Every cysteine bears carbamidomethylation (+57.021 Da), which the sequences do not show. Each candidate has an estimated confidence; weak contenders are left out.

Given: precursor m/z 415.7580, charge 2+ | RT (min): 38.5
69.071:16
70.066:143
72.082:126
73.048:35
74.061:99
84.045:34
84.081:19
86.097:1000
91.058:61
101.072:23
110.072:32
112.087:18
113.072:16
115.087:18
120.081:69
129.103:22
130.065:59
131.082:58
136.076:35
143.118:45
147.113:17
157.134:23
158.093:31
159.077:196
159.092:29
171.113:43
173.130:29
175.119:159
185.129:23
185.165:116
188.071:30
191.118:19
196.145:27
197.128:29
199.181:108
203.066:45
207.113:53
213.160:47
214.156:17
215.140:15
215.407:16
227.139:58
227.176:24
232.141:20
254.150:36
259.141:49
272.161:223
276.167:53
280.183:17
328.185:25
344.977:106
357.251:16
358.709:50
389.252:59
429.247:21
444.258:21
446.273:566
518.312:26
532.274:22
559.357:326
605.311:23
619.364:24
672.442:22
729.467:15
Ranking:
1. TGLIGLTR (leaning)
2. GTLLGITR (doubtful)
The fragments do not clearly separate these candidates.
Precursor neutral mass: 829.501 Da
Fragment matches (first sequence):
- a1, 74.061
- imm L/I, 86.097
- imm R-NH3, 112.087
- a2, 131.082
- internal-GL-CO, 143.118
- y1-NH3, 158.093
- b2, 159.077
- internal-GL, 171.113
- y1, 175.119
- internal-LT-H2O, 197.128
- internal-LI-CO, 199.181
- internal-LT, 215.140
- internal-LI, 227.176
- b3-H2O, 254.150
- y2-NH3, 259.141
- b3, 272.161
- y2, 276.167
- y5++, 280.183
- y3, 389.252
- y4-NH3, 429.247
- y4, 446.273
- y5, 559.357
- y6, 672.442
- y7, 729.467

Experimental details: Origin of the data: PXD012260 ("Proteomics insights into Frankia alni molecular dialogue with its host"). Sample source (organism): Frankia alni ACN14a. Experimental condition: strain: ACN14a. Peptides were produced with trypsin as the protease. The measurements were made on Q Exactive.